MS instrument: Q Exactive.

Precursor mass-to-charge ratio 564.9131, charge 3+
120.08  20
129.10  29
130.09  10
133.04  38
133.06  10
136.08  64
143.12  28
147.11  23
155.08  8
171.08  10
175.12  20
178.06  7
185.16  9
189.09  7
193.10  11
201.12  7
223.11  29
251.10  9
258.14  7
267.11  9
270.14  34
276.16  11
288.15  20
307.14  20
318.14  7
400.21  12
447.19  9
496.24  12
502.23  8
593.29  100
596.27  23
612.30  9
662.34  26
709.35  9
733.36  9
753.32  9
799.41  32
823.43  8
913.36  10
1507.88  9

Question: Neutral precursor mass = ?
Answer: That works out to 1691.717 Da: (m/z − 1.00728) × 3.

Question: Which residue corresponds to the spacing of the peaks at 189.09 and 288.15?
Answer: With a residue mass of 99.07, valine (V) matches the gap of 99.06.

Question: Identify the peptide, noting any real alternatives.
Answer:
1. STVISYEC(+57.02)C(+57.02)PGYEK | confident

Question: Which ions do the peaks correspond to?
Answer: 147.11: y1, 276.16: y2, 496.24: y4, 593.29: y5, 753.32: y6, 913.36: y7, 189.09: b2, 288.15: b3, 129.10: y1-H2O, 130.09: y1-NH3, 258.14: y2-H2O, 171.08: b2-H2O, 270.14: b3-H2O, 155.08: internal PG, 201.12: internal TV, 223.11: internal SY-CO, 251.10: internal SY, 318.14: internal PGY, 447.19: internal PGYE, 133.04: immonium C(cam), 136.08: immonium Y

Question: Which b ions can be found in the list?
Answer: b2 and b3.

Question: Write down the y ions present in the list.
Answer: y1, y2, y4, y5, y6 and y7.

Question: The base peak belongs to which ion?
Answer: The peak at m/z 593.29 is the ion y5, which here means the last 5 residues (PGYEK), charge 1+.